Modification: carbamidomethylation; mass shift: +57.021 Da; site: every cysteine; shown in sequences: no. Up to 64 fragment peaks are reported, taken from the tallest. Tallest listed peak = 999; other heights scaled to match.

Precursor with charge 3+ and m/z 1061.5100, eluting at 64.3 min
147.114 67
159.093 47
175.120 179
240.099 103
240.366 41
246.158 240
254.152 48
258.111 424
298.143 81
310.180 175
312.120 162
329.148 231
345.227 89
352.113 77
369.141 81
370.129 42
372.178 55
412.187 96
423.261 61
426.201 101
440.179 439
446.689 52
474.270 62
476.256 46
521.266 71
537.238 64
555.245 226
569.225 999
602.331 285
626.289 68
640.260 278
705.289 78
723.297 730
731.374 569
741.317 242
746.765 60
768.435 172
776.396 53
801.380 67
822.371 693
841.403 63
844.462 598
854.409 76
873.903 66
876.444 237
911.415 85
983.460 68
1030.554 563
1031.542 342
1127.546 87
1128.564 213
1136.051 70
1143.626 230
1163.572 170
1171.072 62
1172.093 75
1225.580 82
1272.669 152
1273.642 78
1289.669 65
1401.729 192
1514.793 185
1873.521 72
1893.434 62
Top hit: QAEQEATVAPAEQEWLEELWLEQEVAR - 90%
Matched intensity: 55% | Precursor neutral mass: 3181.508 Da
What each peak is: 175.120 (y1); 246.158 (y2); 345.227 (y3); 474.270 (y4); 602.331 (y5); 731.374 (y6); 844.462 (y7); 1143.626 (y9); 1272.669 (y10); 1514.793 (y12); 1163.572 (y19 2+); 329.148 (b3); 1225.580 (b12); 312.120 (b3-NH3); 440.179 (b4-NH3); 569.225 (b5-NH3); 640.260 (b6-NH3); 741.317 (b7-NH3); 911.415 (b9-NH3); 240.099 (int EQ-H2O); 258.111 (int EQ); 298.143 (int PAE); 372.178 (int LEE); 426.201 (int PAEQ); 555.245 (int PAEQE); 159.093 (imm(W))

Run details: The sample analysed here came from Homo sapiens. The peptides result from digestion with trypsin. Fragmentation | HCD.